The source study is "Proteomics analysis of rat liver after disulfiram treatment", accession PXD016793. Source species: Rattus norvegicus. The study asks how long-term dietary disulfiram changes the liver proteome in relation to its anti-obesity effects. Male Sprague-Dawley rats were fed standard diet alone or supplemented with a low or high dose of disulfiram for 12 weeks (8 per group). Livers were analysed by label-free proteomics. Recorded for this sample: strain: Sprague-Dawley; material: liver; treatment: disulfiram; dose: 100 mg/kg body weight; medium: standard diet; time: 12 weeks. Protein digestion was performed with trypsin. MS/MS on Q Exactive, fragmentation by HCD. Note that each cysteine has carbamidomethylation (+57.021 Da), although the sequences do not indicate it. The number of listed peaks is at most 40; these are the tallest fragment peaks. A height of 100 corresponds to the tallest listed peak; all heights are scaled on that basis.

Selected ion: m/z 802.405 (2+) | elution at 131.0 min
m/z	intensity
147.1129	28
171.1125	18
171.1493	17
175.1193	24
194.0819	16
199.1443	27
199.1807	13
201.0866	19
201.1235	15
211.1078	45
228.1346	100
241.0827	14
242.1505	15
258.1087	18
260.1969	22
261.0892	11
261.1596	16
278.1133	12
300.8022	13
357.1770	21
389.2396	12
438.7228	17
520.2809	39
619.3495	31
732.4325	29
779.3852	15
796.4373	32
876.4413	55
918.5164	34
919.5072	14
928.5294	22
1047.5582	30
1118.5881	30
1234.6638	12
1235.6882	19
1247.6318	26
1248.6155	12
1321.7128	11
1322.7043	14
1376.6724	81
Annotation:
y1 +K: 147.1129
y2 +L: 260.1969
y3 +E: 389.2396
y4 +M: 520.2809
y5 +V: 619.3495
y6 +L: 732.4325
y7 +W: 918.5164
y8 +E: 1047.5582
y9 +A: 1118.5881
y10 +E: 1247.6318
y11 +E: 1376.6724
b2 +VQ: 228.1346
b3 +E: 357.1770
b2-NH3: 211.1078
internal-EA: 201.0866
internal-QE: 258.1087
internal-ME: 261.0892
Peptide call: VQEEAEWLVMELK
Assignment confidence: 0.99
Mods: none; Molecular formula: C72H114N16O23S; Calculated mass: 1602.7963 Da; Share of listed intensity explained: 58%; Bonds covered: 11 of 12; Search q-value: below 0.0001; Order not fixed by the main ion series: V1-Q2